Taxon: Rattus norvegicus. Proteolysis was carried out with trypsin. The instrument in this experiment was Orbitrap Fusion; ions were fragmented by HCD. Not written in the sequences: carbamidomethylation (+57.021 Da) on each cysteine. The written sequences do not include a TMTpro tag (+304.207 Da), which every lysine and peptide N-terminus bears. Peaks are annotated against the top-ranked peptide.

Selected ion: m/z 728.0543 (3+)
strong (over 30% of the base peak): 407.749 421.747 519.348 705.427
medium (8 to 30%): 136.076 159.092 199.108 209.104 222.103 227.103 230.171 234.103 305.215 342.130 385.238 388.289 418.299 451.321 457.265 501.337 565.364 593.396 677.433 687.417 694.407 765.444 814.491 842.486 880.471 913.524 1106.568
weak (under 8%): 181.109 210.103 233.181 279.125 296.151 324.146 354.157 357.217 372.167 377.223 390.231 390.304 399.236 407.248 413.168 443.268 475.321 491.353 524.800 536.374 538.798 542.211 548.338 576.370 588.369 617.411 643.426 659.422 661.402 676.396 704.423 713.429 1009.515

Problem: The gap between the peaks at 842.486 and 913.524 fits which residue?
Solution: Here the gap is 71.038, a match for alanine (A) with its residue mass of 71.037.

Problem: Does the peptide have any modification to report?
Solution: None to report.

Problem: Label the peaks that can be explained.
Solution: y1+ +K (451.32), y2+ +N (565.36), y3+ +E (694.41), y4+ +A (765.44), y5+ +D (880.47), y6+ +E (1009.52), y7+ +P (1106.57), b1+ +L (418.30), b2+ +T (519.35), b3+ +W (705.43), b4+ +H (842.49), b4++ (421.75), b5+ +A (913.52), b5++ (457.27), b6++ +Y (538.80), y2-NH3+ (548.34), y3-H2O+ (676.40), b2-H2O+ (501.34), b3-H2O+ (687.42), a1+ (390.30), a2+ (491.35), a3+ (677.43), a4+ (814.49), internal HA-CO (181.11), internal PE-CO (199.11), internal HA (209.10), internal PE (227.10), internal WH-CO (296.15), internal WH (324.15), internal PED (342.13), internal HAY (372.17), internal PEDA (413.17), internal PEDAE (542.21), imm Y (136.08), imm W (159.09), cleaved tag (305.22)

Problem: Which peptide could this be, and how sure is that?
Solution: LTWHAYPEDAENK
Match confidence: 99%